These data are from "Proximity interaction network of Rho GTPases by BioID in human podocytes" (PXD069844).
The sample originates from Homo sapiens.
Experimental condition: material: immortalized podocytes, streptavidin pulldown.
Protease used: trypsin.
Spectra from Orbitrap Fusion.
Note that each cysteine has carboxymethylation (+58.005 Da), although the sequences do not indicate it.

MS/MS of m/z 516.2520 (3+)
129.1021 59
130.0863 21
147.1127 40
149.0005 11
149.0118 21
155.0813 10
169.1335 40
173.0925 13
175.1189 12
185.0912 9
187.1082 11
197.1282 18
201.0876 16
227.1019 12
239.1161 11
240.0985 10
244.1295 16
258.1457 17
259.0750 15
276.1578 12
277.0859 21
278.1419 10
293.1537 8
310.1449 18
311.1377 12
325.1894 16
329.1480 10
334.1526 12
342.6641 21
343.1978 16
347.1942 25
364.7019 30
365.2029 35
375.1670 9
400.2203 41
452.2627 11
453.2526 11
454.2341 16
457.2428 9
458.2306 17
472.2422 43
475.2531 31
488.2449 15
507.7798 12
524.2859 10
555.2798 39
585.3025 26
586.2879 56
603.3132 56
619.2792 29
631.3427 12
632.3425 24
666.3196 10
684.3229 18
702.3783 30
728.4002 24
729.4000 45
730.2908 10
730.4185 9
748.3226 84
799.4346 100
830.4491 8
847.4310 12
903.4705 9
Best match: KDVEM[Oxidation]EPVQQAEK
Assignment confidence: 99%
Monoisotopic mass: 1545.7345 Da
Precursor error: -0.2 ppm
Explained intensity: 71%
Cleavages seen: 11 of 12
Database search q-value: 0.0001
Taxon: Homo sapiens
Neutral mass: 1545.734 Da
Stretches of unproven order: K1-D2
Peak annotations:
129.1021	y1-H2O
130.0863	y1-NH3
147.1127	y1
169.1335	int PV-CO
173.0925	int AE-CO
197.1282	int PV
201.0876	int AE
227.1019	b2-NH3
244.1295	b2
258.1457	y2-H2O
259.0750	int EM[Oxidation]-H2O
276.1578	y2
277.0859	int EM[Oxidation]
293.1537	y5-H2O^2+
310.1449	b5^2+
311.1377	int QAE-H2O
325.1894	b3-H2O
329.1480	int QAE
343.1978	b3
347.1942	y3
400.2203	y7^2+
454.2341	b4-H2O
457.2428	y4-H2O
458.2306	y4-NH3
472.2422	b4
475.2531	y4
524.2859	int PVQQA
555.2798	b5-CH4SO
585.3025	y5-H2O
586.2879	y5-NH3
603.3132	y5
619.2792	b5
684.3229	b6-CH4SO
702.3783	y6
748.3226	b6
799.4346	y7